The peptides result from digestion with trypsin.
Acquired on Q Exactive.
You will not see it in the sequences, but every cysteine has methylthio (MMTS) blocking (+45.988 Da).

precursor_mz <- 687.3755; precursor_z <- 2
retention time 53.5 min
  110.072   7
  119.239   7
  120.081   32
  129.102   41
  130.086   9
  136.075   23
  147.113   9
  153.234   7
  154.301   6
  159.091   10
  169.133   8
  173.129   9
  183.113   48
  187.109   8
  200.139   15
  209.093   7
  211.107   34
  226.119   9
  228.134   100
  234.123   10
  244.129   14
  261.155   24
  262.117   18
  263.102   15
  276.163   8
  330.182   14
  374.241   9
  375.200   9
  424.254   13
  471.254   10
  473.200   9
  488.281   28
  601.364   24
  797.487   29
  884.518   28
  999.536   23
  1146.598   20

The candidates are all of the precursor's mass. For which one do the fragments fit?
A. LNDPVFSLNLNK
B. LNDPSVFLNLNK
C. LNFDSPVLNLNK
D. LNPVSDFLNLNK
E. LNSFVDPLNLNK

LNFDSPVLNLNK (C). The counts of b and y ions that match are 7 for A, 8 for B, 11 for C, 8 for D and 7 for E.

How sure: 0.99
Marked peaks:
147.113,y1 +K
261.155,y2 +N
374.241,y3 +L
488.281,y4 +N
601.364,y5 +L
797.487,y7 +PV
884.518,y8 +S
999.536,y9 +D
1146.598,y10 +F
228.134,b2 +LN
375.200,b3 +F
129.102,y1-H2O
130.086,y1-NH3
244.129,y2-NH3
471.254,y4-NH3
211.107,b2-NH3
473.200,b4-NH3
200.139,a2
234.123,int. NF-CO
262.117,int. NF
263.102,int. FD
424.254,int. PVLN
120.081,F immonium